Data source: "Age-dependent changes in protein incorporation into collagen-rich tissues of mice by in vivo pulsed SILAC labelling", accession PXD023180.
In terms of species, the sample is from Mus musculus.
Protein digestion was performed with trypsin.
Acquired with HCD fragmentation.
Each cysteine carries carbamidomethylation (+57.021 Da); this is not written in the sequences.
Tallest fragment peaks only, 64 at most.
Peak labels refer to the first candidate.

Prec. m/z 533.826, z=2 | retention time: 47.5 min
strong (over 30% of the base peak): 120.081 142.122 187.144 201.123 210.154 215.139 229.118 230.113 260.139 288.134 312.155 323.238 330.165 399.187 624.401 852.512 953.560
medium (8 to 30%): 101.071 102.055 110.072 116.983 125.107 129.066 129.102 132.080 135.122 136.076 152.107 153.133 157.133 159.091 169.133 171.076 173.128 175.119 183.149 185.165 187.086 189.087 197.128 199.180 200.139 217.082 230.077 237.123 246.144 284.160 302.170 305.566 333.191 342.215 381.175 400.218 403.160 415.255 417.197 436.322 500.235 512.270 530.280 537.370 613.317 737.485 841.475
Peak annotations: {"153.133": "y1 +K[+6.0201]", "210.154": "y2 +G", "323.238": "y3 +I", "436.322": "y4 +I", "537.370": "y5 +T", "624.401": "y6 +S", "737.485": "y7 +I", "852.512": "y8 +D", "953.560": "y9 +T", "215.139": "b2 +LT", "330.165": "b3 +D", "530.280": "b5 +IS", "135.122": "y1-H2O", "197.128": "b2-H2O", "312.155": "b3-H2O", "512.270": "b5-H2O", "613.317": "b6-H2O", "187.144": "a2", "302.170": "a3", "171.076": "int ST-H2O", "173.128": "int IS-CO", "189.087": "int ST", "201.123": "int IS", "217.082": "int TD", "229.118": "int DI", "415.255": "int ISTI", "417.197": "int TDIS"}
Sequence: LTDISTIIGK[+6.0201] (0.99)
Modified residues: a heavy SILAC label on K10 | Elemental formula: C41[13C]6H85N11O16 | Cleavages seen: 9 of 9 | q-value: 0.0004 | Protein: Titin (Ttn, A2ASS6) | Position in protein: 8386-8395 | Order not fixed by the main ion series: none